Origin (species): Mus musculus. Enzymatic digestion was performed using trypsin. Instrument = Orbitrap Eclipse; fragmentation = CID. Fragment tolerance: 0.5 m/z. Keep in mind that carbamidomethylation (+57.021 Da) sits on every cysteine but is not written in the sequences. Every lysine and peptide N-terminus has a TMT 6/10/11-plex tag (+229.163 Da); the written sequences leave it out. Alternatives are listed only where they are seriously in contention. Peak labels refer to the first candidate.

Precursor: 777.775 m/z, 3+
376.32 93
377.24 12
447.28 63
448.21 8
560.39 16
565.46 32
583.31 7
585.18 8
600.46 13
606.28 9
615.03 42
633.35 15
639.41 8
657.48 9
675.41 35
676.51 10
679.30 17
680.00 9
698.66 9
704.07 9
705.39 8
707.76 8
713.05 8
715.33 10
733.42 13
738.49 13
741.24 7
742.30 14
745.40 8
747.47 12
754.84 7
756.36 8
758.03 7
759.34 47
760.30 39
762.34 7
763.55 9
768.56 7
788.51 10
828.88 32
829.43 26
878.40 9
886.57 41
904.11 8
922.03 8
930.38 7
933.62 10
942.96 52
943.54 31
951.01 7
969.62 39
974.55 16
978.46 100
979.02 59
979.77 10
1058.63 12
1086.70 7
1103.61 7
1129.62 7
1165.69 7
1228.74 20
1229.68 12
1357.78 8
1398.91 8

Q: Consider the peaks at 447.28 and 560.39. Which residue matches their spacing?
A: The interval measures 113.11 and matches leucine or isoleucine (L/I), residue mass 113.08.

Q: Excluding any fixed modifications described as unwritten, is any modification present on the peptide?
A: No modification to report.

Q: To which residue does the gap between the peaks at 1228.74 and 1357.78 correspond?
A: The gap amounts to 129.04; the matching residue is glutamate (E) at residue mass 129.04.

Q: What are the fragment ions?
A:
376.32: y1
447.28: y2
560.39: y3
675.41: y4
788.51: y5
974.55: y7
1103.61: y8
600.46: b4
1058.63: b8
1129.62: b9
565.46: b9²⁺
1228.74: b10
615.03: b10²⁺
1357.78: b11
679.30: b11²⁺
707.76: b12²⁺
828.88: b14²⁺
886.57: b15²⁺
942.96: b16²⁺
978.46: b17²⁺
657.48: y4-H2O
763.55: b13-H2O²⁺
969.62: b17-H2O²⁺
377.24: y1+i
448.21: y2+i
676.51: y4+i
1229.68: b10+i

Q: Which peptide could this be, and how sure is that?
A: VSALTQTQAVEGEIDLAK
Probability: 0.99

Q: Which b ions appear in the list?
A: b4, b8, b9, b10, b11, b12, b14, b15, b16 and b17.

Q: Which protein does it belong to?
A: DNA replication licensing factor MCM5 (Mcm5, P49718), residues 541 to 558.